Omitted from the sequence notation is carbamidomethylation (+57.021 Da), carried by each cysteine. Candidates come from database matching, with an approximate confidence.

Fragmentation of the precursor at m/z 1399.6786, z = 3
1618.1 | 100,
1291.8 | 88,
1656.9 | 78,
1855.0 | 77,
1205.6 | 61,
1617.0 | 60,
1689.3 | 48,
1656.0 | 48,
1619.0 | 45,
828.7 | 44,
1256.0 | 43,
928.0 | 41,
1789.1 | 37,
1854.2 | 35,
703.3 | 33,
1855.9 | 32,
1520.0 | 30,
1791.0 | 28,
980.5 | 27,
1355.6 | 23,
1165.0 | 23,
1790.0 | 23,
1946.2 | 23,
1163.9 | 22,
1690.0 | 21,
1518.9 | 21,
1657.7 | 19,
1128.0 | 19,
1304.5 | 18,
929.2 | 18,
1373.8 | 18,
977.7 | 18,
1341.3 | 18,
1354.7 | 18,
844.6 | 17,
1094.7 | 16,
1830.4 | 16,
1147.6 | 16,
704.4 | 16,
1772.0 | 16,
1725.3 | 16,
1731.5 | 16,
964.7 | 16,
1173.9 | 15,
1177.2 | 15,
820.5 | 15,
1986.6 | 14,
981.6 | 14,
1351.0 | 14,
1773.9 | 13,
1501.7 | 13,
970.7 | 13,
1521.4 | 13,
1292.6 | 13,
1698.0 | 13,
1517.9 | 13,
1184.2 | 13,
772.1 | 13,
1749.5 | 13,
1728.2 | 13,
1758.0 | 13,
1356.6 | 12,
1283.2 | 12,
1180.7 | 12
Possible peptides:
* NIVTEYQDALRDVVATGVQNGVPTPGFSSSIN(deam)YYDSYR: tentative
* NIVTEYQDALRDVVATGVQN(deam)GVPTPGFSSSINYYDSYR: doubtful
These differ only in where the modification sits.
Observed mass: 4196.014 Da
Annotated peaks (best match): 1618.1 = y_30 2+, 1656.9 = y_14, 1855.0 = y_16, 1617.0 = b_14, 1256.0 = y_23 2+, 928.0 = y_16 2+, 1789.1 = b_16, 703.3 = y_5, 1855.9 = y_16 13C, 1355.6 = y_11, 1790.0 = b_16 13C, 1657.7 = y_14 13C, 977.7 = y_17 2+, 844.6 = b_15 2+, 1094.7 = y_8, 1147.6 = b_10, 704.4 = y_5 13C, 1772.0 = b_16-NH3, 1517.9 = b_13, 1758.0 = y_15, 1356.6 = y_11 13C

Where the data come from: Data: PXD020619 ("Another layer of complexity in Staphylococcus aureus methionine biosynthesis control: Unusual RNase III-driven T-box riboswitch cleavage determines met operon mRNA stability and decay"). The sample originates from Staphylococcus aureus subsp. aureus str. Newman. Conditions of this sample: strain: Newman; material: cells; medium: chemically defined medium without methionine; treatment: methionine addition after methionine deprivation; dose: 10 mM methionine; time: 240 min after methionine addition; method: Orbitrap Elite, label-free. The protease used was trypsin. Fragmentation was carried out by CID. Fragment m/z values are accurate only to about 0.5.